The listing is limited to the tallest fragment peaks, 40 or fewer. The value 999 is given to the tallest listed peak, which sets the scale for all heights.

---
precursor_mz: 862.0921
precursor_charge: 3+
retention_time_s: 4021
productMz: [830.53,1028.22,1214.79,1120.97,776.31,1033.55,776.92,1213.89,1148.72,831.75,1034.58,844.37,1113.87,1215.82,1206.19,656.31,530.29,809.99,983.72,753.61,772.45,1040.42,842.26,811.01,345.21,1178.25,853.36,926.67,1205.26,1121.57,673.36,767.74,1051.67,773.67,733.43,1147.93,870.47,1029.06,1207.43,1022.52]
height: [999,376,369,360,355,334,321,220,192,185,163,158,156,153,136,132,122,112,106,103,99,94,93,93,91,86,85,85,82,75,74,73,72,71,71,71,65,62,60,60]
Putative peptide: (tmt)-DGQPYC(cam)EK(tmt)DYHNLFSPR (99%)
PTMs: a TMT 6/10/11-plex tag on the N-terminus, carbamidomethylation on C6 and a TMT 6/10/11-plex tag on K8 | Chemical formula: C109[13C]8H172N28[15N]2O34S | Theoretical neutral mass: 2583.2582 Da | Precursor error: -1.4 ppm | Share of listed intensity explained: 46% | Bond coverage: 9 of 16 | Protein: Paxillin (PXN, P49023) | Protein positions: 400-416 | Organism: Homo sapiens
Fragment matches:
  345.21 b1
  530.29 b3
  656.31 b12³⁺
  733.43 y6
  753.61 y10²⁺
  772.45 b5-H2O
  776.31 b9²⁺
  853.36 y7-NH3
  870.47 y7
  926.67 b11²⁺
  983.72 b12²⁺
  1028.22 y14²⁺
  1033.55 y8
  1034.58 y8+i
  1040.42 b13²⁺
  1113.87 b14²⁺
  1120.97 y16²⁺
  1147.93 b15-H2O²⁺
  1148.72 y9 or b15-NH3²⁺

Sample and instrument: Sample from Homo sapiens. Sample conditions: fraction: 5. The proteins had been digested by trypsin. Acquired on Orbitrap Fusion Lumos with CID. MS2 resolution: low (0.5 m/z tolerance).